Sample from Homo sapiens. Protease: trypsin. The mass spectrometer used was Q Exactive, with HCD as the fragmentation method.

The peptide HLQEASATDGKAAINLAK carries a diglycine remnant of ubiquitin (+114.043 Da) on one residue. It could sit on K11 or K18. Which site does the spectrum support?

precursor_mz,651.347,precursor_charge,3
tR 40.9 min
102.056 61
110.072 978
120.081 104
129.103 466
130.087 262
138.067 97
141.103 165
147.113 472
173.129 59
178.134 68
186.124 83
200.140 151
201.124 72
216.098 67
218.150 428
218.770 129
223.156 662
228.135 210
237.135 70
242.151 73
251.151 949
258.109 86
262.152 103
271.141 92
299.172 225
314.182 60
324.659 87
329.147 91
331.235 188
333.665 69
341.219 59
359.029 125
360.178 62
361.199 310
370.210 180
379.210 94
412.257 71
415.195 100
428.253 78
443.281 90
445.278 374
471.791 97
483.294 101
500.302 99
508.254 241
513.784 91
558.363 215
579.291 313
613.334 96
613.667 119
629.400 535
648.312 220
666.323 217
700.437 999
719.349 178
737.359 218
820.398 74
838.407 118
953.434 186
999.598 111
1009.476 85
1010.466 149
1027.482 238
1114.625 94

What is seen for y(1) at 147.113, y(6) at 629.400 and y(7) at 700.437 fits K11 and does not fit K18. The modification is on K11: HLQEASATDGK[+114.0429]AAINLAK.

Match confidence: 99%
Annotation: y(7) at 700.437, imm(H) at 110.072, b(2) at 251.151, a(2) at 223.156, y(6) at 629.400, y(1) at 147.113, y(1)-18 at 129.103, y(2) at 218.150, y(4) at 445.278, b(5) at 579.291, b(3)-18 at 361.199, y(1)-17 at 130.087, b(4) at 508.254, AIN internal at 299.172, b(6)-18 at 648.312, b(7) at 737.359, b(6) at 666.323, y(5) at 558.363, IN internal at 228.135, y(3) at 331.235, b(9) at 953.434, AAIN internal at 370.210, b(7)-18 at 719.349, y(2)-18 at 200.140, b(10) at 1010.466, b(8) at 838.407, y(9) at 999.598, DGK[+114.0429] internal at 415.195, y(9)(2+) at 500.302, y(8)(2+) at 471.791, y(10) at 1114.625, b(3) at 379.210, QEA internal at 329.147, b(6)-18(2+) at 324.659, QE internal at 258.109, y(4)-17 at 428.253, b(8)-18 at 820.398, LQ internal at 242.151, y(2)-17 at 201.124, AINL internal at 412.257, b(6)(2+) at 333.665, b(7)-18(2+) at 360.178, imm(E) at 102.056, K[+114.0429]A internal at 314.182, INL internal at 341.219